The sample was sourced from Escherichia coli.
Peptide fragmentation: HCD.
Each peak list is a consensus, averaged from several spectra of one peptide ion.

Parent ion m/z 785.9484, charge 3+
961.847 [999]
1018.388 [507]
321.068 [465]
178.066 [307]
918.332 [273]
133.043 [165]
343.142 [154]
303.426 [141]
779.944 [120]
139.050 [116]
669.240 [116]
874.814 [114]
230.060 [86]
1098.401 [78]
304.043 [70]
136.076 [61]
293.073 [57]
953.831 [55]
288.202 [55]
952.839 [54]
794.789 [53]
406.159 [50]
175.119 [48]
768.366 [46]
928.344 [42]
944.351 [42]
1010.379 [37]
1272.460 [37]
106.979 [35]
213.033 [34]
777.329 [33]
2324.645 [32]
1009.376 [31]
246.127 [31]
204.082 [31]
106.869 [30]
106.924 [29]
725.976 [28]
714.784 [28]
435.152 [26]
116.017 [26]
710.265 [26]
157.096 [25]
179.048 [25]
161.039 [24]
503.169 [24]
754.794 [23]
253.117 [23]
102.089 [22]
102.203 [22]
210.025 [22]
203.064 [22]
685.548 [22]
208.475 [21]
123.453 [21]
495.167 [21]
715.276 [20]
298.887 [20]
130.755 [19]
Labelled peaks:
y1 +R: 175.119
y5: 669.240
y7 +C(cam)V: 928.344
y10 +PSC(cam): 1272.460
y11²⁺ +R: 714.784
y13²⁺ +C(cam)C(cam): 874.814
y14²⁺ +S: 918.332
y15²⁺ +S: 961.847
y16²⁺ +I: 1018.388
y17²⁺ +C(cam): 1098.401
b2 +C(cam)C(cam): 321.068
y15-H2O²⁺: 952.839
y16-H2O²⁺: 1009.376
b4-H2O: 503.169
a1: 133.043
a2: 293.073
a3: 406.159
parent-H2O³⁺: 779.944
y11²⁺ iso1: 715.276
Possible peptides:
#1 C(cam)C(cam)ISSC(cam)C(cam)RPSC(cam)C(cam)VSSC(cam)C(cam)R (99%)
PTMs: carbamidomethylation on C1, carbamidomethylation on C2, carbamidomethylation on C6, carbamidomethylation on C7, carbamidomethylation on C11, carbamidomethylation on C12, carbamidomethylation on C16 and carbamidomethylation on C17 | Monoisotopic mass: 2354.8234 Da | Share of listed intensity explained: 63% | Cleavages seen: 10 of 17 | Order not fixed by the main ion series: P9-C11, C12-V13, S14-C17